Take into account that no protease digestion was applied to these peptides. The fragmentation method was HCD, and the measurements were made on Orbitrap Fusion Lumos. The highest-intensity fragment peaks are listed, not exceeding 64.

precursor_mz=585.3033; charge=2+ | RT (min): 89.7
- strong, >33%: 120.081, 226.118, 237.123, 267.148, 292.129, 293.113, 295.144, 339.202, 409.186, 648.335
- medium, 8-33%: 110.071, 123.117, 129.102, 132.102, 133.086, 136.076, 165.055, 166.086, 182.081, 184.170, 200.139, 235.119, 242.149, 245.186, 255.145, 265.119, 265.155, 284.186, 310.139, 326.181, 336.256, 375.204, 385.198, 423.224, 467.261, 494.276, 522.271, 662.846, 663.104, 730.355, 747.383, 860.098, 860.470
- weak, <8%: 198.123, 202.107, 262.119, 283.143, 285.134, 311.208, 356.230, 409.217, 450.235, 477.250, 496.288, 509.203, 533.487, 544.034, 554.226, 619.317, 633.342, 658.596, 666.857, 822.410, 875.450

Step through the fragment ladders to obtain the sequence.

Taking the precursor at m/z 585.3033 with its charge of 2+, we get a neutral mass of 1168.592 Da.

Starting from water plus a proton (19.018), the y series reads from the C-terminus:
y1 182.081: +163.063 = Y
y2 310.139: +128.058 = Q
y3 423.224: +113.085 = L/I
y5 648.335: +225.111 = a gap (could be P + Q, in either order)
MH+ exceeds the last y ion by 521.26, corresponding to an open gap

The b ladder begins at 1.007 (a proton) and is read from the N-terminus:
b2 295.144: +294.137 = a mass that would fit F + F
b3 409.186: +114.042 = N
b4 522.271: +113.085 = L/I
b5 619.317: +97.046 = P
b6 747.383: +128.066 = Q
b7 860.470: +113.087 = L/I
Final b -> MH+ less water: 291.12 = a gap (could be Q + Y, in either order)

The steps fix (294.137 Da)NLPQLQY, where a mass stands for residues that they leave open. L is written for L/I.

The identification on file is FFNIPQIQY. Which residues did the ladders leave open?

FF accounts for the 294.137 gap (calc. 294.137).
The whole peptide comes to 1168.592 Da, against 1168.592 measured.

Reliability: 0.99
Fragment ions: immonium F = 120.081, immonium Y = 136.076, y1 = 182.081, internal PQ-CO = 198.123, internal PQ = 226.118, internal QI = 242.149, internal FN = 262.119, a2 = 267.148, y2-H2O = 292.129, y2-NH3 = 293.113, b2 = 295.144, y2 = 310.139, internal IPQ = 339.202, internal FNI = 375.204, b3 = 409.186, y3 = 423.224, internal PQIQ = 467.261, a4 = 494.276, b4 = 522.271, b5 = 619.317, y5 = 648.335, b6-NH3 = 730.355, b6 = 747.383, b7 = 860.470